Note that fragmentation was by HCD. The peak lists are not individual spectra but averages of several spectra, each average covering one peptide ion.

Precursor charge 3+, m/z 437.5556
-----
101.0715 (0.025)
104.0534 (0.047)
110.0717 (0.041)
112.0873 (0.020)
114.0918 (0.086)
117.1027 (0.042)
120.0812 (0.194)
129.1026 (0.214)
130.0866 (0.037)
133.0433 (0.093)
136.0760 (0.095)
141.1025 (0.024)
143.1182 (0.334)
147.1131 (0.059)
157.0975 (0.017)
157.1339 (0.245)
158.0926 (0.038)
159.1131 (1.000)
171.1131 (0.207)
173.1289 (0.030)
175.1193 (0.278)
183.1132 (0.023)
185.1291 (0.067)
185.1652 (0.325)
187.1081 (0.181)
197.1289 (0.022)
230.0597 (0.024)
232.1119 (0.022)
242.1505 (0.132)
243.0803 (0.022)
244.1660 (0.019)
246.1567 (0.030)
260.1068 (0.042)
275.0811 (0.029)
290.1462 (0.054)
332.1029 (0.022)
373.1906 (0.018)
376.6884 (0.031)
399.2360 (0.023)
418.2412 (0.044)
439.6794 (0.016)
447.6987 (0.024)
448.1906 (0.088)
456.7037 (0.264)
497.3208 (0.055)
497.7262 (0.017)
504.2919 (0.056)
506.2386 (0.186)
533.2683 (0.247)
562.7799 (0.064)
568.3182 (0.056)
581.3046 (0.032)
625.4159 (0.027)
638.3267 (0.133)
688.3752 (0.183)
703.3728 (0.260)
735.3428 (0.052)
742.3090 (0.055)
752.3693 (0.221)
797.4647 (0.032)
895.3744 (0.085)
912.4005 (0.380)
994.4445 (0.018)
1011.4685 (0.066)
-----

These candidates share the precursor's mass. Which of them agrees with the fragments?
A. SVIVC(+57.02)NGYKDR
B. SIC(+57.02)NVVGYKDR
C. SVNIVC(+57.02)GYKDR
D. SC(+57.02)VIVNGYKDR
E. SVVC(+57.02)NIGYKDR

Choose A, SVIVC(+57.02)NGYKDR. In terms of matched b and y ions, the counts are 13 for A, 5 for B, 7 for C, 7 for D and 7 for E.

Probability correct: 99%
Fragment assignments:
mz,ion
112.0873,imm. R-NH3
133.0433,imm. C(cam)
136.0760,imm. Y
158.0926,y1-NH3
159.1131,a2
175.1193,y1
187.1081,b2
232.1119,internal-VC(+57.02)-CO
260.1068,internal-VC(+57.02)
275.0811,internal-C(+57.02)N
290.1462,y2
332.1029,internal-C(+57.02)NG
373.1906,internal-IVC(+57.02)
376.6884,y6++
418.2412,y3
447.6987,y7-H2O++
448.1906,y7-NH3++
456.7037,y7++
497.7262,y8-NH3++
506.2386,y8++
562.7799,y9++
581.3046,y4
638.3267,y5
735.3428,y6-NH3
752.3693,y6
895.3744,y7-NH3
912.4005,y7
994.4445,y8-NH3
1011.4685,y8